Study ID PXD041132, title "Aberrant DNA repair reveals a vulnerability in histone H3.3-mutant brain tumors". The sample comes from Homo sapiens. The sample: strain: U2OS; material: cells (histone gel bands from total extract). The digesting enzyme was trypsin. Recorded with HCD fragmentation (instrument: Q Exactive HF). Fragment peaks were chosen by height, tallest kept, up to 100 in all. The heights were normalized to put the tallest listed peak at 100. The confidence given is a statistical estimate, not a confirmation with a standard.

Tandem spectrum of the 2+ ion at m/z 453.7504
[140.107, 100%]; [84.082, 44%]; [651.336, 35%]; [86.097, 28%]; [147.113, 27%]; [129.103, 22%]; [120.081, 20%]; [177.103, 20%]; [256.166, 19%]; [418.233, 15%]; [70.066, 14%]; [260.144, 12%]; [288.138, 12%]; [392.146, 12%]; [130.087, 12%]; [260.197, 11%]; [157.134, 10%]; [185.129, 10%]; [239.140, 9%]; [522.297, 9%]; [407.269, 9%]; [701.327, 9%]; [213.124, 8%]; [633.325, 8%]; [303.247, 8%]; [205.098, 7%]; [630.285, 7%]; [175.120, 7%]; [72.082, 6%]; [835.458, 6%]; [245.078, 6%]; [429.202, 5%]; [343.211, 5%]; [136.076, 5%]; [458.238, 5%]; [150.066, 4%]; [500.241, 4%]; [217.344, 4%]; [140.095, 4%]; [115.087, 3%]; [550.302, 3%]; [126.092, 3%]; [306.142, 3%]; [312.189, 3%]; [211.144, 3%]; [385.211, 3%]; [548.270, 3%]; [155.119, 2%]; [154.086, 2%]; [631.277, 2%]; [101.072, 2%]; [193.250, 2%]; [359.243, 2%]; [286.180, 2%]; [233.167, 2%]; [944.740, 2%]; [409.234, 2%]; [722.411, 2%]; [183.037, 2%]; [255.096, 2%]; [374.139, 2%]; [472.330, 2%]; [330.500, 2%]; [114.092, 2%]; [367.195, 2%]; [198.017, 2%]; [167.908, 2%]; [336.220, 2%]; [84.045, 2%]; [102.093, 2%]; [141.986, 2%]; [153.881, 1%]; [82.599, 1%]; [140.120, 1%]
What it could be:
#1 AK(+56.03)EDFLK (strong, 90%)
PTMs: propionylation on K2
Formula: C42H67N9O13
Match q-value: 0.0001
Neutral mass: 905.486 Da
Residues the ladder does not order: none
Peak identities:
84.045: imm(E-H2O)
84.082: imm(K-NH3)
86.097: imm(L/I)
120.081: imm(F)
129.103: y(1)-H2O
130.087: y(1)-NH3
147.113: y(1)
239.140: b(2)-NH3
256.166: b(2)
260.197: y(2)
367.195: b(3)-H2O
374.139: EDF-H2O internal
385.211: b(3)
392.146: EDF internal
407.269: y(3)
409.234: y(6)-H2O²⁺
418.233: y(6)²⁺
429.202: K(+56.03)ED internal
500.241: b(4)
522.297: y(4)
630.285: b(5)-NH3
633.325: y(5)-H2O
651.336: y(5)
835.458: y(6)